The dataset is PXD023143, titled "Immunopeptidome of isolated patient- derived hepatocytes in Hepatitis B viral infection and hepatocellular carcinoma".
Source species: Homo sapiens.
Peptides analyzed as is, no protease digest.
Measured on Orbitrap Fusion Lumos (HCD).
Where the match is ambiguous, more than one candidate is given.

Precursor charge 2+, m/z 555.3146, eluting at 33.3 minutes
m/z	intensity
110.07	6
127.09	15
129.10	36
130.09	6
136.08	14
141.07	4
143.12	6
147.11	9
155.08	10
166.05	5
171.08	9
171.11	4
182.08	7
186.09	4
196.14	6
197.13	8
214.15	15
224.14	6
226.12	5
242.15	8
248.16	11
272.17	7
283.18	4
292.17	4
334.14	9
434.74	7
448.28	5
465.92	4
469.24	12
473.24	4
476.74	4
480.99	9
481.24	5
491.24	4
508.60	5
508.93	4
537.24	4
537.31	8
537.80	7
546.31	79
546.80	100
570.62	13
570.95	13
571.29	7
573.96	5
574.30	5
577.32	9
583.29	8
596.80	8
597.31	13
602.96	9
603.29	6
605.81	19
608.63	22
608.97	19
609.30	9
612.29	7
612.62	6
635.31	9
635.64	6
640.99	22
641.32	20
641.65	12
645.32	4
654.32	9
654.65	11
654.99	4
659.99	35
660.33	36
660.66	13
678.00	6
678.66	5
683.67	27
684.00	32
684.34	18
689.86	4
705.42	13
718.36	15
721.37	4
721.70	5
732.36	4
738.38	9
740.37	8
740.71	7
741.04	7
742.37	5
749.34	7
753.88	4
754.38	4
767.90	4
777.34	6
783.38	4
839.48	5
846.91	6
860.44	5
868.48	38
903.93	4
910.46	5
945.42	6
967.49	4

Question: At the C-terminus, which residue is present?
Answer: Lysine, i.e. K.

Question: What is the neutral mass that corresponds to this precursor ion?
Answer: Using (m/z − 1.00728) × 2, the mass is 1108.615 Da.

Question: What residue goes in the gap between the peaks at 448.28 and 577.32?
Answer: For a gap of 129.04, the match is glutamate (E), with residue mass 129.04.

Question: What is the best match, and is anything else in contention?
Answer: QLYKESLTK
P(correct): 0.99

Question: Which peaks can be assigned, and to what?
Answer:
y1-H2O	129.10
y1-NH3	130.09
immonium Y	136.08
y1	147.11
a2	214.15
b2-H2O	224.14
b2	242.15
y2	248.16
y7^2+	434.74
y4	448.28
prec-H2O^2+	546.31
prec-NH3^2+	546.80
y5	577.32
b5-NH3	645.32
y6	705.42
b6-NH3	732.36
y7	868.48

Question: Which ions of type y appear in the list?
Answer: y1, y2, y4, y5, y6 and y7.

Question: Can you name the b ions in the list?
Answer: b2.